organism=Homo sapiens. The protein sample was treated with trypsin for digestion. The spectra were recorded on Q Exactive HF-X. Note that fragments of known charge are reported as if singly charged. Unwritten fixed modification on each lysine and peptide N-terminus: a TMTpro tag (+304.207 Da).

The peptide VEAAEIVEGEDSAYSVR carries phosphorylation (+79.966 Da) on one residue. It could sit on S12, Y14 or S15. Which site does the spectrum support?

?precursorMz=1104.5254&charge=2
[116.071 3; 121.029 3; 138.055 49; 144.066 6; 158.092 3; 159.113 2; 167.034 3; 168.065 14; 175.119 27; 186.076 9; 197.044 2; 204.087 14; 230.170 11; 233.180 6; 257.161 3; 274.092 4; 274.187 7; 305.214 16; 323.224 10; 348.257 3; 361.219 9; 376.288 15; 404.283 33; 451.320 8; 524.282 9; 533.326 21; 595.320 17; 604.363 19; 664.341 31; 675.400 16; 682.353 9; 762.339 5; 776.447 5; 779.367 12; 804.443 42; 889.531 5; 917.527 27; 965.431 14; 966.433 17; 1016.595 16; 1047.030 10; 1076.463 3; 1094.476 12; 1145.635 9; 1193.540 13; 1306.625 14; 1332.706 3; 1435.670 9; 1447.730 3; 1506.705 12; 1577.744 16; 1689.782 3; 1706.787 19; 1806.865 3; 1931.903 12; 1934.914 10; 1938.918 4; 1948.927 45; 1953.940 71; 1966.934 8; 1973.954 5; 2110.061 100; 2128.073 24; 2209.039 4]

There is a fit between y4 at 524.282 and y5 at 595.320 and S12, and none between y4 at 524.282 and y5 at 595.320 and Y14. The ions y3 at 361.219, y4 at 524.282 and y5 at 595.320 fit S12 and not S15. So it is S12: VEAAEIVEGEDS(+79.97)AYSVR.

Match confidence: confident, 99%
Labelled peaks:
ion	m/z
y1	175.119
y2	274.187
y3	361.219
y4	524.282
y5	595.320
b1	404.283
b2	533.326
b3	604.363
b4	675.400
b5	804.443
b6	917.527
b7	1016.595
b8	1145.635
y1-NH3	158.092
y2-NH3	257.161
y6-H3PO4	664.341
y7-H3PO4	779.367
y9-H3PO4	965.431
y10-H3PO4	1094.476
y11-H3PO4	1193.540
y12-H3PO4	1306.625
y13-H3PO4	1435.670
y14-H3PO4	1506.705
y15-H3PO4	1577.744
y16-H3PO4	1706.787
a1	376.288
a5	776.447
a6	889.531
tag ion	305.214
y9-H3PO4+i	966.433